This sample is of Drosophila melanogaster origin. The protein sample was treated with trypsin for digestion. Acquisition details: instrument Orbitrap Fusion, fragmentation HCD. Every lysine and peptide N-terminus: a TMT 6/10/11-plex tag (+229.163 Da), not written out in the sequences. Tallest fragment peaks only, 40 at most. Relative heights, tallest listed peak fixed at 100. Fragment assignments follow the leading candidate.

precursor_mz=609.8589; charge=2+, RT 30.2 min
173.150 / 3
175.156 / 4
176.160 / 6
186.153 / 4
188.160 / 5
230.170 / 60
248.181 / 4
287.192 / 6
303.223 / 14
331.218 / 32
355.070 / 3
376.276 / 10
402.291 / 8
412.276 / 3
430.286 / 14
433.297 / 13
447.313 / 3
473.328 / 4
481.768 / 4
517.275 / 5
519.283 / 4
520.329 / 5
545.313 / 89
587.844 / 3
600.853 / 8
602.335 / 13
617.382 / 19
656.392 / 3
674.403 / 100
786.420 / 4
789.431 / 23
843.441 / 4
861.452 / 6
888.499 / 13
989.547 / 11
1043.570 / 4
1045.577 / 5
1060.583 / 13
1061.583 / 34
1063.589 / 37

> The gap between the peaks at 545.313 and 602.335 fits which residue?
The interval measures 57.022 and matches glycine (G), residue mass 57.021.

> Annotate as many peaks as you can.
376.276 [y1 +K]; 433.297 [y2 +G]; 520.329 [y3 +S]; 617.382 [y4 +P]; 674.403 [y5 +G]; 789.431 [y6 +D]; 888.499 [y7 +V]; 331.218 [b1 +T]; 430.286 [b2 +V]; 545.313 [b3 +D]; 602.335 [b4 +G]; 786.420 [b6 +PS]; 843.441 [b7 +G]; 656.392 [y5-H2O]; 412.276 [b2-H2O]; 303.223 [a1]; 402.291 [a2]; 600.853 [precursor-H2O++]; 230.170 [cleaved tag]

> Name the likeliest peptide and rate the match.
TVDGPSGK - firm, 99%

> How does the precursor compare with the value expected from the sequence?
The error is +0.9 ppm, given a calculated m/z of 609.8583.